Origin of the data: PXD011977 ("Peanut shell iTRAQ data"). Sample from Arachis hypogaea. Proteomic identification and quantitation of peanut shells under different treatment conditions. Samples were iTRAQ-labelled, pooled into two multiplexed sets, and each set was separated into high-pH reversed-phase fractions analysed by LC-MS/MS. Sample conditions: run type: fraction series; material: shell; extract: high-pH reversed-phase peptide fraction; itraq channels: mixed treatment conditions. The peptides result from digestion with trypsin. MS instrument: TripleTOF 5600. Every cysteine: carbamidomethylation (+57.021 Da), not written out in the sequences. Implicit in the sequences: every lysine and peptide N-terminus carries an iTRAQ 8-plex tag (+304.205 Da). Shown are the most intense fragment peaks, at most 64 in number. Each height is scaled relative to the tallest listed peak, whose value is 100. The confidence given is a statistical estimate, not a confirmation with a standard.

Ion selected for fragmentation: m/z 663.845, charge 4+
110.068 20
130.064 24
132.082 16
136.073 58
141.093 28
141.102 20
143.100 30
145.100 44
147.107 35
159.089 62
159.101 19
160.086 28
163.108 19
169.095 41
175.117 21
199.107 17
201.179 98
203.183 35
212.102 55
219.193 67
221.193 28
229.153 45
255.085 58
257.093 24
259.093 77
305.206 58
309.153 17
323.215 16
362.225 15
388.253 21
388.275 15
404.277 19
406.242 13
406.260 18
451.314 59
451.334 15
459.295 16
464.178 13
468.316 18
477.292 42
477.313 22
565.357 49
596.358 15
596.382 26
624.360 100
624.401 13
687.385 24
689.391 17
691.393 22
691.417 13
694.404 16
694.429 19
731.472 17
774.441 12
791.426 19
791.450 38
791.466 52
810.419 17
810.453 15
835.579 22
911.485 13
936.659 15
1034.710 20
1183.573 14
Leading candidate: TAFWENEAPALPTEPENK, fair; or TAFWENEAPALPTQPENK isolated at M+1, speculative
Identified fragments, assuming the first: {"imm(W)": 159.089, "b1": 406.260, "y1": 451.314, "b2": 477.292, "y2": 565.357, "a3": 596.358, "b3": 624.360, "y10-H2O 2+": 691.393, "y3": 694.404, "y4-NH3": 774.441, "y12-H2O 2+": 791.426, "y4": 791.450, "b4": 810.453}